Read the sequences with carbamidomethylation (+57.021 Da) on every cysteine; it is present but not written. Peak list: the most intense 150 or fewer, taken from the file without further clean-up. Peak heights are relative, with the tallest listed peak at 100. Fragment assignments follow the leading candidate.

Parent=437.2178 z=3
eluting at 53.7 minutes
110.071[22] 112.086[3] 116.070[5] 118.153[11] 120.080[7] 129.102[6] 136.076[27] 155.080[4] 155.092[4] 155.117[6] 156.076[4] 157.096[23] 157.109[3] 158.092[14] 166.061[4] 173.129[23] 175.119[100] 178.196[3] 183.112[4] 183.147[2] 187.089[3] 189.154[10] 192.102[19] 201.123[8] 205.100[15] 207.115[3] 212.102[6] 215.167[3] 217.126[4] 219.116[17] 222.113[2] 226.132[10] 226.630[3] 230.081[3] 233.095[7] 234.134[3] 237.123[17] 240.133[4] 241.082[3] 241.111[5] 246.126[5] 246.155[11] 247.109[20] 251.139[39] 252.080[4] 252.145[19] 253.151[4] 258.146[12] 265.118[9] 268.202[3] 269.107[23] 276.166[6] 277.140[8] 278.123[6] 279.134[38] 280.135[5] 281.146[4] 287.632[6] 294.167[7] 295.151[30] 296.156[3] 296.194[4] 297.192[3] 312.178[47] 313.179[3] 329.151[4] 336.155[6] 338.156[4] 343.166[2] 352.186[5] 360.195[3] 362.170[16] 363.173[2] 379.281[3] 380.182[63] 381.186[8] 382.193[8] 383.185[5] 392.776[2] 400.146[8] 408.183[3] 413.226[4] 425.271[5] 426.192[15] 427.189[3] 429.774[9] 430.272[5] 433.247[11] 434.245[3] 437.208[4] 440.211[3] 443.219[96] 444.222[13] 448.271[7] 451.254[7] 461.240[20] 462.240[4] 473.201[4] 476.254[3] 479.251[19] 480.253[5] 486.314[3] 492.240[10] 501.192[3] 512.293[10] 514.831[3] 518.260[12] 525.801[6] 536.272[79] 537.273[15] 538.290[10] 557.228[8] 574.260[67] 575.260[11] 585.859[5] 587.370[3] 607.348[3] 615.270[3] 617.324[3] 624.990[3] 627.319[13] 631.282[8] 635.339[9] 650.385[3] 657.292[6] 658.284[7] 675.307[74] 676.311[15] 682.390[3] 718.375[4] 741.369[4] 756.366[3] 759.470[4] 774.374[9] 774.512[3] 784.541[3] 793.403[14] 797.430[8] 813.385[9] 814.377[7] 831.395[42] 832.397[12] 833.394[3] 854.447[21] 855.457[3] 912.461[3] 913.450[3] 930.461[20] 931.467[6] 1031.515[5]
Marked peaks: [(175.119, "y1+"), (443.219, "y3+"), (536.272, "b5+"), (675.307, "y5+"), (574.260, "y4+"), (380.182, "b3+"), (312.178, "y2+"), (831.395, "y7+"), (251.139, "a2+"), (279.134, "b2+"), (295.151, "y2-NH3+"), (136.076, "imm(Y)"), (173.129, "int(TV-CO)"), (157.096, "int(VG)"), (269.107, "int(MH)"), (110.071, "imm(H)"), (247.109, "int(YT-H2O)"), (461.240, "b4-H2O+"), (930.461, "y8+"), (479.251, "b4+"), (237.123, "int(YT-CO)"), (362.170, "b3-H2O+"), (426.192, "y3-NH3+"), (205.100, "int(TM-CO)"), (676.311, "y5+ M+1"), (537.273, "b5+ M+1"), (158.092, "y1-NH3+"), (444.222, "y3+ M+1"), (258.146, "int(TVG)"), (832.397, "y7+ M+1"), (518.260, "b5-H2O+"), (575.260, "y4+ M+1"), (774.374, "y6+"), (813.385, "y7-H2O+"), (265.118, "int(YT)"), (635.339, "b6+"), (557.228, "y4-NH3+"), (381.186, "b3+ M+1"), (201.123, "int(TV)"), (400.146, "int(MMH)"), (451.254, "a4+"), (814.377, "y7-NH3+"), (658.284, "y5-NH3+"), (294.167, "y2-H2O+"), (233.095, "int(TM)"), (287.632, "y4++"), (657.292, "y5-H2O+"), (129.102, "int(VG-CO)"), (931.467, "y8+ M+1"), (116.070, "b1+"), (241.111, "int(MH-CO)"), (480.253, "b4+ M+1"), (352.186, "a3+"), (280.135, "b2+ M+1"), (1031.515, "y9+"), (338.156, "y5++"), (718.375, "b7-H2O+"), (240.133, "int(TVG-H2O)"), (462.240, "b4-H2O+ M+1"), (183.112, "int(TV-H2O)"), (329.151, "y5-H2O++"), (157.109, "y1-H2O+"), (756.366, "y6-H2O+"), (607.348, "a6+"), (313.179, "y2+ M+1"), (501.192, "int(TMMH)"), (112.086, "imm(R-NH3)"), (913.450, "y8-NH3+"), (912.461, "y8-H2O+"), (833.394, "y7+ M+2"), (617.324, "b6-H2O+"), (296.156, "y2-NH3+ M+1"), (222.113, "y3++"), (363.173, "b3-H2O+ M+1")]
Candidate sequences:
1) (+28.03)-SYTVGVTMMHR [90%]
Elemental formula: C56H92N16O16S2; Cleavages seen: 10 of 10; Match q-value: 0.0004; Protein match: Serpin H1 (Serpinh1, P19324); Location: 228-238; Residues the ladder does not order: none

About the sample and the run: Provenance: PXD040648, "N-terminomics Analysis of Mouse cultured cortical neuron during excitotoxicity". Sample origin: Mus musculus. Conditions of this sample: strain: C57BL/6; material: primary cortical neurons (embryonic, 7 days in vitro); medium: neurobasal medium with B27; extract: N-terminal peptide enrichment (TAILS); fraction: fraction 2. Proteolysis was carried out with trypsin. Data were collected with HCD fragmentation on LTQ Orbitrap.